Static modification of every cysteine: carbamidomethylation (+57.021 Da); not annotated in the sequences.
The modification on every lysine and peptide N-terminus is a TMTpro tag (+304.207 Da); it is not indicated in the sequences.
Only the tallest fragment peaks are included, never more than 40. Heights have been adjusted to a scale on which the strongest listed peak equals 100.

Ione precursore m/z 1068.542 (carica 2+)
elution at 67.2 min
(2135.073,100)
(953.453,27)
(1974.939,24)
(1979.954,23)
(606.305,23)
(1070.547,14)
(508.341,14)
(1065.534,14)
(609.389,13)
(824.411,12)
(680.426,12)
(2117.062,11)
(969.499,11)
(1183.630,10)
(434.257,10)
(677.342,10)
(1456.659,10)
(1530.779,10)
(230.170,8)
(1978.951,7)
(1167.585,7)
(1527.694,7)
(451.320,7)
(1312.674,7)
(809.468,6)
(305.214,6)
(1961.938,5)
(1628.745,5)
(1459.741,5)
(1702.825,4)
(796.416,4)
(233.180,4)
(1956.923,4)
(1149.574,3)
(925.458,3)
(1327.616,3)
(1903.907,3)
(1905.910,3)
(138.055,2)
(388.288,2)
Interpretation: EGDAFELTCEATGK (confidence 99%)
Chemical formula: C79[13C]14H148N18[15N]4O32S
Calculated monoisotopic mass: 2135.0702 Da
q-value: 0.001
Source protein: Cell adhesion molecule 1 (Cadm1, Q6AYP5)
Location: 262-275
Order not fixed by the main ion series: G2-D3
Ion assignments:
953.453: b6
606.305: b3
1070.547: y7
508.341: y2
609.389: y3
824.411: b5
680.426: y4
969.499: y6
1183.630: y8
434.257: b1
677.342: b4
1456.659: b10
1530.779: y11
1167.585: b8
1527.694: b11
451.320: y1
1312.674: y9
809.468: y5
305.214: intact tag
1628.745: b12
1459.741: y10
1702.825: y13
796.416: a5
1149.574: b8-18
925.458: a6
1327.616: b9

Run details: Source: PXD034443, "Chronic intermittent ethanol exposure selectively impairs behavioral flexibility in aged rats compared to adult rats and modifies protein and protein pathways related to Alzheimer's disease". Derived from Rattus norvegicus. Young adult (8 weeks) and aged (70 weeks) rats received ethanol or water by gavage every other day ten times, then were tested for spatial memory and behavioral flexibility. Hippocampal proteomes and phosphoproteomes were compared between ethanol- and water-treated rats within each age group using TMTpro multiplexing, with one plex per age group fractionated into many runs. Conditions of this sample: material: hippocampus; time: young adult (8 weeks old at start); tmt mix: ethanol gavage and water gavage rats; fraction: 14. Digest: trypsin. What were the spectra measured on? Q Exactive HF.